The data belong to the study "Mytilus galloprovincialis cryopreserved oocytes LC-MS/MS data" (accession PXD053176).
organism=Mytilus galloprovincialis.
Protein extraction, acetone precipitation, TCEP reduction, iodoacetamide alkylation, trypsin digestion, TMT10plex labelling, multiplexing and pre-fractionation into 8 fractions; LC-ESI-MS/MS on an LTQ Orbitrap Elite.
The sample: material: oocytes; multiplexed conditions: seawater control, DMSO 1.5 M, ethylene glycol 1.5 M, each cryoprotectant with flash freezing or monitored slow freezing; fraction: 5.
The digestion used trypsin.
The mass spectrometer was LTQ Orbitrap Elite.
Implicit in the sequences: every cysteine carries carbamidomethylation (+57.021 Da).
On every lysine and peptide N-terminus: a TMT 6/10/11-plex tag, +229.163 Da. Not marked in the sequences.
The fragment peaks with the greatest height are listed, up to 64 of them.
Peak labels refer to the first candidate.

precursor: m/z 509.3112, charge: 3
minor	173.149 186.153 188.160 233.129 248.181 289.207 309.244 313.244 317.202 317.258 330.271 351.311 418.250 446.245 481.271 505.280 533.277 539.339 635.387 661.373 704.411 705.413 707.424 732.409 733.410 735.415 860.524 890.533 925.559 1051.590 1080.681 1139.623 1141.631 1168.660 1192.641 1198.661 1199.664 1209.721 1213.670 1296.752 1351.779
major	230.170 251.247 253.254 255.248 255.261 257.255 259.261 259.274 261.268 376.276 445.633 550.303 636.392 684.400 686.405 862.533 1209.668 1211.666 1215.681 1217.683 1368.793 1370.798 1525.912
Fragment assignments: y1 +K 376.276; y2 +Y 539.339; y3 +P 636.392; y5 +SK 1080.681; y6 +E 1209.721; b1 +S 317.202; b2 +E 446.245; b3 +S 533.277; b4 +K 890.533; a1 289.207; a2 418.250; a3 505.280; parent 1525.912; tag ion 230.170
Candidate sequences:
  SESKPYK	probable, 90%
PTMs: only the fixed ones
Formula: C61[13C]12H119N12[15N]3O19
Calculated mass: 1524.9120 Da
Precursor error: -0.2 ppm
Explained intensity: 17%
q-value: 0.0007
Precursor neutral mass: 1524.912 Da
Residues the ladder does not order: none